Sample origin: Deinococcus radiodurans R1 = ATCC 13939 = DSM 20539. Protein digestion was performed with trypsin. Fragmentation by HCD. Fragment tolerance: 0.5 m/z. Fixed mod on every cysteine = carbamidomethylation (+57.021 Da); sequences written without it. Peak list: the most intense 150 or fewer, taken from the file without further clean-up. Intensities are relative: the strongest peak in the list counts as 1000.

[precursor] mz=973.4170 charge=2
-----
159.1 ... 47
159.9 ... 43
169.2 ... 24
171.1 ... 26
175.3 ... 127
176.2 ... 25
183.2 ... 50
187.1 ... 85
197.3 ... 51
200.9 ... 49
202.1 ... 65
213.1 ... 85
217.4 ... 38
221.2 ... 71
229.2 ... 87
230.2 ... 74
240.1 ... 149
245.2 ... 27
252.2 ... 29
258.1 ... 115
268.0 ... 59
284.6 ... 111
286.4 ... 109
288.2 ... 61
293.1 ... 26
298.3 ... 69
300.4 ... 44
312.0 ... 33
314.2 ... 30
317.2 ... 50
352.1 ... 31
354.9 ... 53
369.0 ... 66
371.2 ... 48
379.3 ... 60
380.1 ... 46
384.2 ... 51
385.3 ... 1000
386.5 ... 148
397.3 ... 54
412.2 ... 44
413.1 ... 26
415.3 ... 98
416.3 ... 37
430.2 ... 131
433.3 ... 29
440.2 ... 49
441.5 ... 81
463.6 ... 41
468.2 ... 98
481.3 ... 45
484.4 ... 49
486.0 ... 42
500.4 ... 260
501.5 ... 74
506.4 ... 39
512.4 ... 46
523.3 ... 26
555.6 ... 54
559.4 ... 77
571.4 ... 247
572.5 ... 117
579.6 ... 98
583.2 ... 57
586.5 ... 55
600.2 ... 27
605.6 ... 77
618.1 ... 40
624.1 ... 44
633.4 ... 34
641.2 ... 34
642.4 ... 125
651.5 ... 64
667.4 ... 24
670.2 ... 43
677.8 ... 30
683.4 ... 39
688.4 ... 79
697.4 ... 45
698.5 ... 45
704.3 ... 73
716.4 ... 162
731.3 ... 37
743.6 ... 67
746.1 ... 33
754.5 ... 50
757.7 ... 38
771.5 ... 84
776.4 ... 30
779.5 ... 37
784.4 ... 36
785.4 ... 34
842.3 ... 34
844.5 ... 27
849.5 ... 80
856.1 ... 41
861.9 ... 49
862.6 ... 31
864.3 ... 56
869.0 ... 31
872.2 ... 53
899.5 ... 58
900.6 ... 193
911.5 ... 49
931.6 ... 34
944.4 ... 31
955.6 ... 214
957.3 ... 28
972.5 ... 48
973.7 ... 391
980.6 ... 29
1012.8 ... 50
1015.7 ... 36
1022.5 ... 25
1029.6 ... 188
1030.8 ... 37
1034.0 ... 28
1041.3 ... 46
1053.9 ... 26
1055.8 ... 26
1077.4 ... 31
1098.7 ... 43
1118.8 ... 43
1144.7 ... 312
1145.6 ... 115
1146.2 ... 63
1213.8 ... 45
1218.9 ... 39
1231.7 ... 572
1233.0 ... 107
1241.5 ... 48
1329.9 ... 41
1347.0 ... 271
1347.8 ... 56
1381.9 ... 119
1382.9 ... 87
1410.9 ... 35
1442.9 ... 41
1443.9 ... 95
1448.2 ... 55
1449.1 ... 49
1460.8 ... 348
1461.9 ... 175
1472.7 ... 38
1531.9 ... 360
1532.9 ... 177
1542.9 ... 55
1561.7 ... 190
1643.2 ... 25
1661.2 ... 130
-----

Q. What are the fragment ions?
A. 175.3 -> y1 +R, 385.3 -> y3 +PI, 500.4 -> y4 +D, 571.4 -> y5 +A, 642.4 -> y6 +A, 771.5 -> y7 +E, 900.6 -> y8 +E, 1029.6 -> y9 +E, 1144.7 -> y10 +D, 1231.7 -> y11 +S, 1460.8 -> y13 +ND, 1531.9 -> y14 +A, 187.1 -> b2 +EG, 286.4 -> b3 +V, 415.3 -> b4 +E, 1561.7 -> b15, 754.5 -> y7-NH3, 169.2 -> b2-H2O, 397.3 -> b4-H2O, 697.4 -> b7-H2O, 784.4 -> b8-H2O, 899.5 -> b9-H2O, 159.1 -> a2, 258.1 -> a3, 416.3 -> b4 M+1, 501.5 -> y4 M+1, 572.5 -> y5 M+1, 1030.8 -> y9 M+1, 1145.6 -> y10 M+1, 1461.9 -> y13 M+1, 1532.9 -> y14 M+1

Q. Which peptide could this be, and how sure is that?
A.
- EGVEANDSDEEEAADPIR - 99%